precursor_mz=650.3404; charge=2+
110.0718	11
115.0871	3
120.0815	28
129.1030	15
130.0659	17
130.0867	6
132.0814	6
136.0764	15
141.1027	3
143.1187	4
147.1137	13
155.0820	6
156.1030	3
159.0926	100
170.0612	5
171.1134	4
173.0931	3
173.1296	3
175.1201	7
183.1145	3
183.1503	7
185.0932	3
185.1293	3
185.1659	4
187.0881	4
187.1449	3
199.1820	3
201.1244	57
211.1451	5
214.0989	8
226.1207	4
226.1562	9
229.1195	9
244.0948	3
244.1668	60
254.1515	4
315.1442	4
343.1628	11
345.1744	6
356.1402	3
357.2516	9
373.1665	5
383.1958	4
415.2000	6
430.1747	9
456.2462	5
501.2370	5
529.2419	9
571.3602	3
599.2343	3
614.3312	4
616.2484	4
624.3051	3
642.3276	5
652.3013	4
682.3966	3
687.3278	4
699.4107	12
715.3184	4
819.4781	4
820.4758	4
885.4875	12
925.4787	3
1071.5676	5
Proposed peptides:
#1 DIWWQDVIPK (99%)
Modifications: none
Molecular formula: C63H90N14O16
Precursor mass error: +0.2 ppm
Order taken from the database: D1-I2, Q5-V7
Fragment matches: Imm-W 159.0926, y2 244.1668, a2 201.1244, y1-H2O 129.1030, y1 147.1137, y7 885.4875, y6 699.4107, int QDV 343.1628, b2 229.1195, y3 357.2516, y2-H2O 226.1562, int WQDV 529.2419, int WQD 430.1747, int IP-CO 183.1503, b3 415.2000, y1-NH3 130.0867, int WW-CO 345.1744, int IP 211.1451, y8 1071.5676, int WW 373.1665, int QDVI 456.2462, int WQ 315.1442, int QD 244.0948

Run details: The sample was digested using trypsin. Fragmented by HCD.